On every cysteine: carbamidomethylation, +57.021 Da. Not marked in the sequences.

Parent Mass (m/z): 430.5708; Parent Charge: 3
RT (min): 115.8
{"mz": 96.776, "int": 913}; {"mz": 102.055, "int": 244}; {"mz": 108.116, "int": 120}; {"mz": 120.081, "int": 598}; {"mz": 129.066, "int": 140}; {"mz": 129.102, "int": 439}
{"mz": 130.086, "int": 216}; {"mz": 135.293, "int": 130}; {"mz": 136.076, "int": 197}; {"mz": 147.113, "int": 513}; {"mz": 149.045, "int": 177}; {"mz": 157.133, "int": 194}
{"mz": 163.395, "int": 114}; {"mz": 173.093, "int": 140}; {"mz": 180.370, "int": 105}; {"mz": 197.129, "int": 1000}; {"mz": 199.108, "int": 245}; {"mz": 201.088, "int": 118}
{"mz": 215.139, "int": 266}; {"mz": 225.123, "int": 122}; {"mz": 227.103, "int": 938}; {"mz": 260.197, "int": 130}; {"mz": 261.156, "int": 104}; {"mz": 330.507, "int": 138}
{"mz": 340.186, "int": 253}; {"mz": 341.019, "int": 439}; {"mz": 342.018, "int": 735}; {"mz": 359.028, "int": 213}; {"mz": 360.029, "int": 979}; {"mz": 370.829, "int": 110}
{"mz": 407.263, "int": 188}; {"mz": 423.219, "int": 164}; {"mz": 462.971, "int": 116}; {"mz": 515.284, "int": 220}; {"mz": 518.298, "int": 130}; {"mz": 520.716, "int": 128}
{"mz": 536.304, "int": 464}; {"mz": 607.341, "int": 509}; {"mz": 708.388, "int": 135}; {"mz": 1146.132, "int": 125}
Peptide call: ELPELTAEFIK (confidence 0.99)
Molecular formula: C60H96N12O19; Calculated monoisotopic mass: 1288.6915 Da; Intensity explained: 36%; Backbone bonds with an ion: 7 of 10; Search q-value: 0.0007
Labelled peaks: 120.081: F immonium, 147.113: y1, 607.341: y5, 536.304: y4, 129.102: y1-H2O, 215.139: a2, 340.186: b3, 102.055: a1, 515.284: y9-H2O^2+, 130.086: y1-NH3, 407.263: y3, 708.388: y6, 518.298: y4-H2O, 260.197: y2, 225.123: b2-H2O

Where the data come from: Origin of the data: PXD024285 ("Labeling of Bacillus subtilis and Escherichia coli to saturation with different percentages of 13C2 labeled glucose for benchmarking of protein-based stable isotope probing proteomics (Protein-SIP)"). The study covers Escherichia coli and Bacillus subtilis subsp. subtilis 6051-HGW. The sample: strain: K12; material: cells; medium: M9 minimal medium with glucose; treatment: glucose-2-13C labeling; dose: 0% 13C2 glucose (natural abundance). The protein sample was treated with trypsin for digestion. How were the spectra acquired? On Q Exactive Plus, using HCD.